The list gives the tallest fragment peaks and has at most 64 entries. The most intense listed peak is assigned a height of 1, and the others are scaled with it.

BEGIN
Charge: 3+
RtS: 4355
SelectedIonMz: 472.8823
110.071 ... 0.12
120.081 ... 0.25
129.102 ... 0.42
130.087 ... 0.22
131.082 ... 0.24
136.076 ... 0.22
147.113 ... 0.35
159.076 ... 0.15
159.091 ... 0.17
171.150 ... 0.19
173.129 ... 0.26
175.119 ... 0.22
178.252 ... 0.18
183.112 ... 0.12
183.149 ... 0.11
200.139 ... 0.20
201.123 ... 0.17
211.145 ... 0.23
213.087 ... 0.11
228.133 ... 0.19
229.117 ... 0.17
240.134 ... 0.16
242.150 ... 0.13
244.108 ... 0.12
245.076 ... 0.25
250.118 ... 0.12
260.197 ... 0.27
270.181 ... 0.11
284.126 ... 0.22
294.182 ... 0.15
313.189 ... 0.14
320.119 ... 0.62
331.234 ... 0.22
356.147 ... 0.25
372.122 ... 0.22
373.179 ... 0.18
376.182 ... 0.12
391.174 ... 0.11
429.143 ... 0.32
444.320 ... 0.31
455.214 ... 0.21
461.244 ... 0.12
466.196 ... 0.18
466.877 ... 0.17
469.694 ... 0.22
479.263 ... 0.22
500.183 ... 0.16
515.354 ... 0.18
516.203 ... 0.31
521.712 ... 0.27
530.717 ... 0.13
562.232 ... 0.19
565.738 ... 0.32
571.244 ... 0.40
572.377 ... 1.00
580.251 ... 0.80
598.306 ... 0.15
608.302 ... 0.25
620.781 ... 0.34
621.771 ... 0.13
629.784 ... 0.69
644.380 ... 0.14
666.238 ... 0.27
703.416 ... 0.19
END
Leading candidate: GTVVEDAVEANFK, carrying a calcium ion in place of two protons (+37.947 Da) at an undetermined site, probability 90%
Identified fragments: 580.251 y10^2+ | 629.784 y11^2+ | 129.102 y1-H2O | 571.244 y10-H2O^2+ | 147.113 y1 | 620.781 y11-H2O^2+ | 521.712 y9-H2O^2+ | 120.081 immonium F | 608.302 y5 | 131.082 a2 | 130.087 y1-NH3 | 479.263 y4 | 466.196 y8^2+ | 466.877 p-H2O^3+ | 240.134 y4^2+ | 159.076 b2 | 294.182 y2 | 530.717 y9^2+

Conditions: The sample comes from Moorella thermoacetica ATCC 39073. The sample: strain: ATCC 39073. The proteins had been digested by trypsin. Fragmentation was carried out by HCD, with Orbitrap Fusion Lumos as the instrument.